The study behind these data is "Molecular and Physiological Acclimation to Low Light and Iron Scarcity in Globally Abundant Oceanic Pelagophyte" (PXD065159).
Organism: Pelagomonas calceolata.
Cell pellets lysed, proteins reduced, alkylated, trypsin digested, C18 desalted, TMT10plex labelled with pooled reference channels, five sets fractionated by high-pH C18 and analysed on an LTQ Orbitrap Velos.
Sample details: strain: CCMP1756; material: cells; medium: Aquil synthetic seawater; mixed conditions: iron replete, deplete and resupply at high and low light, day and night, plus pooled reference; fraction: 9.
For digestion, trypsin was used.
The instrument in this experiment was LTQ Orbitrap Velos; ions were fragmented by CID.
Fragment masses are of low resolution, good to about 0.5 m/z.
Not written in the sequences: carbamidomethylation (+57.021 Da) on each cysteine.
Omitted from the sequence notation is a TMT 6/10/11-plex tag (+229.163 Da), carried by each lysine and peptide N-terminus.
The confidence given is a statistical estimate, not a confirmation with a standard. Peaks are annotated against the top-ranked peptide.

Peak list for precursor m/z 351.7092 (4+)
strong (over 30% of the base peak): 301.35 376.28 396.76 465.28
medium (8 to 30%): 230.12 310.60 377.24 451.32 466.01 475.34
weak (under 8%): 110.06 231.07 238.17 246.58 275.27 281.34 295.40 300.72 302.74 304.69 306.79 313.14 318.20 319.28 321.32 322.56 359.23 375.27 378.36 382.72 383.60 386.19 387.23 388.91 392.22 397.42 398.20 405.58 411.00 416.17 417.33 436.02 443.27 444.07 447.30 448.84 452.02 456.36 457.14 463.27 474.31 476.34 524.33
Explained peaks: y1 +K = 376.28, y2 +V = 475.34, b4²⁺ = 396.76, b5²⁺ +H = 465.28, b5³⁺ = 310.60, imm H = 110.06, y1 iso1 = 377.24, y2 iso1 = 476.34
Proposed sequence: YRNEHVK
ID confidence: fairly confident, 90%
PTMs: only the fixed ones
Calculated monoisotopic mass: 1402.8087 Da
Error: -0.7 ppm
Matched intensity: 53%
Backbone bonds with an ion: 3 of 6
Protein: Uncharacterized protein (PECAL_4P01680, A0A8J2STX4)
Protein positions: 124-130
Protein's organism: Pelagomonas calceolata
Measured neutral mass: 1402.808 Da